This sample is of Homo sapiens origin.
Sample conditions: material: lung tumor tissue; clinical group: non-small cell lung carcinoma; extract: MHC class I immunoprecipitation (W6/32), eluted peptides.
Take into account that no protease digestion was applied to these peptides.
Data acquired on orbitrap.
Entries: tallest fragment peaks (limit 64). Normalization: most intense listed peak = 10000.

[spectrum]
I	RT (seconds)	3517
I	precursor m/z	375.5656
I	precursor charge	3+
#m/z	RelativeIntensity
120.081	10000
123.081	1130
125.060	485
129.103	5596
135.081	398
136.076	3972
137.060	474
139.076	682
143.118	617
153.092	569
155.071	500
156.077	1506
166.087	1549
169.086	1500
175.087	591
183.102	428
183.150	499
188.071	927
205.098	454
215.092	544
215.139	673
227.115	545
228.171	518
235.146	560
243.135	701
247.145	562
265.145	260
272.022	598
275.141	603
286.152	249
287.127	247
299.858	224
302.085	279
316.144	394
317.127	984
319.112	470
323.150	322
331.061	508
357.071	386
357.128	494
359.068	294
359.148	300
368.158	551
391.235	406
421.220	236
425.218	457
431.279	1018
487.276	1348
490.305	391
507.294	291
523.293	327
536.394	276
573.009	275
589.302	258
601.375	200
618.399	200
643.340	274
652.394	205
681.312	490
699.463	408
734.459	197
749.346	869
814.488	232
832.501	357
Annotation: 166.087 y1+, 507.294 y4+, 734.459 y6+, 391.235 b3+, 618.399 b5+, 275.141 b2-NH3+, 601.375 b5-NH3+, 490.305 internal YVKV, 120.081 F immonium, 136.076 Y immonium
Ranking: {"KYVKVKVNF": "probable"}
Mods: none
Chemical formula: C55H89N13O12
Calculated monoisotopic mass: 1123.6754 Da
Intensity explained: 34%
Taxon: Homo sapiens